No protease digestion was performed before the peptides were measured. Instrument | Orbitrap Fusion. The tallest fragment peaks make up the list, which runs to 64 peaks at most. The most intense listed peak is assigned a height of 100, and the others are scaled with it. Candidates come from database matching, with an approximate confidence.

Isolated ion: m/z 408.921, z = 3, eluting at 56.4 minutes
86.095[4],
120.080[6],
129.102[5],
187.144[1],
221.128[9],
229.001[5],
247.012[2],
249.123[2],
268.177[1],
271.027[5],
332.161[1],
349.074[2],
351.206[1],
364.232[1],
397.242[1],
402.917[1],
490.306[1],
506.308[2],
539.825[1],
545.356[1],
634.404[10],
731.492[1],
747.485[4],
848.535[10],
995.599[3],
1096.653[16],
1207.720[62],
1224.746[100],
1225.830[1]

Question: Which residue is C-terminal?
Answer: A = alanine.

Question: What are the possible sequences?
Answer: KTFTIKRFLA (99%)

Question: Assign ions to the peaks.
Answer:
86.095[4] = L/I immonium,
120.080[6] = F immonium,
129.102[5] = none,
187.144[1] = none,
221.128[9] = none,
229.001[5] = none,
247.012[2] = none,
249.123[2] = none,
268.177[1] = none,
271.027[5] = none,
332.161[1] = none,
349.074[2] = none,
351.206[1] = none,
364.232[1] = none,
397.242[1] = none,
402.917[1] = parent-H2O^3,
490.306[1] = int FTIK,
506.308[2] = y4,
539.825[1] = y9-H2O^2,
545.356[1] = int IKRF,
634.404[10] = y5,
731.492[1] = none,
747.485[4] = y6,
848.535[10] = y7,
995.599[3] = y8,
1096.653[16] = y9,
1207.720[62] = none,
1224.746[100] = parent,
1225.830[1] = none

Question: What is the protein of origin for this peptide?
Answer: Ribosomal protein eL39-like 2 (RPL39L, Q96EH5), residues 5 to 14.

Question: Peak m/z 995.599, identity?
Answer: At m/z 995.599: y8, corresponding to the last 8 residues (FTIKRFLA), charge 1+.

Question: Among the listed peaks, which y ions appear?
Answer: y4, y5, y6, y7, y8 and y9.